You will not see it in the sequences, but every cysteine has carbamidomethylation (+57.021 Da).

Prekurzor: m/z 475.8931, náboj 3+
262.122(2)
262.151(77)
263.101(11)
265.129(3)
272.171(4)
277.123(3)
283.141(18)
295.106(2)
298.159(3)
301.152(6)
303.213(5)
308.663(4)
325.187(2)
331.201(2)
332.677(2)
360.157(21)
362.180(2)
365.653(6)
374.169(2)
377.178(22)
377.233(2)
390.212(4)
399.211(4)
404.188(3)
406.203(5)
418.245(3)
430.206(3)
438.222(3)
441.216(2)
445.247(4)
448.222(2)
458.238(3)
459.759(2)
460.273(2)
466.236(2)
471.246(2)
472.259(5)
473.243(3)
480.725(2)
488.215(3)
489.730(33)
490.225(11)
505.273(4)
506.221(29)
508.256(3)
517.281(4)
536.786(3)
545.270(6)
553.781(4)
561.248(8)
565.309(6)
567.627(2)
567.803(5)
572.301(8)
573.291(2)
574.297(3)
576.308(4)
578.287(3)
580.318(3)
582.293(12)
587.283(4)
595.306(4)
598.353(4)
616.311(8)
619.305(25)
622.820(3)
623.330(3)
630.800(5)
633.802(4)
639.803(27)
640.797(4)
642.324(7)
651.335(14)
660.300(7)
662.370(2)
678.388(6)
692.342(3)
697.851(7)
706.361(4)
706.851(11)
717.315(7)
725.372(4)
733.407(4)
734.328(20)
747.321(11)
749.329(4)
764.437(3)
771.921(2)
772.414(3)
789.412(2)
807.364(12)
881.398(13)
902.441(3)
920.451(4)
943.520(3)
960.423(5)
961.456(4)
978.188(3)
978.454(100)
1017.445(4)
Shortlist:
  FDGKPFDLEDSR (confidence 99%)
Mods: none | Theoretical neutral mass: 1424.6572 Da | Bonds covered: 10 of 11 | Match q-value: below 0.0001 | Measured neutral mass: 1424.657 Da | Order taken from the database: S11-R12
Peak assignments: 262.151 y2; 263.101 b2; 301.152 y5-18^2+; 360.157 int. PFD; 377.178 y3; 404.188 b7^2+; 430.206 b4-18; 448.222 b4; 473.243 int. PFDL; 480.725 y8-18^2+; 488.215 y4-18; 489.730 y8^2+; 506.221 y4; 545.270 b5; 553.781 y9^2+; 582.293 y10^2+; 619.305 y5; 630.800 y11-18^2+; 639.803 y11^2+; 692.342 b6; 734.328 y6; 807.364 b7; 881.398 y7; 902.441 b8-18; 920.451 b8; 978.454 y8

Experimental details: The sample under study is from Myxococcus xanthus DK 1622. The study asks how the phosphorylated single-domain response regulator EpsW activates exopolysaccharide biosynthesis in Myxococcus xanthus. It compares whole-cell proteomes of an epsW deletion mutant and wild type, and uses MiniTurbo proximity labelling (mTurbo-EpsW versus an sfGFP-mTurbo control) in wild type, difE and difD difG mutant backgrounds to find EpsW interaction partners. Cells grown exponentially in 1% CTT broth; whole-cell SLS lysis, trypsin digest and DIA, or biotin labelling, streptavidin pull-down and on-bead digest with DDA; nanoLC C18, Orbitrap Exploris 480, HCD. Sample details: strain: DK1622 background; material: cells. Digestion protease: trypsin. These are HCD spectra acquired on Orbitrap Exploris 480.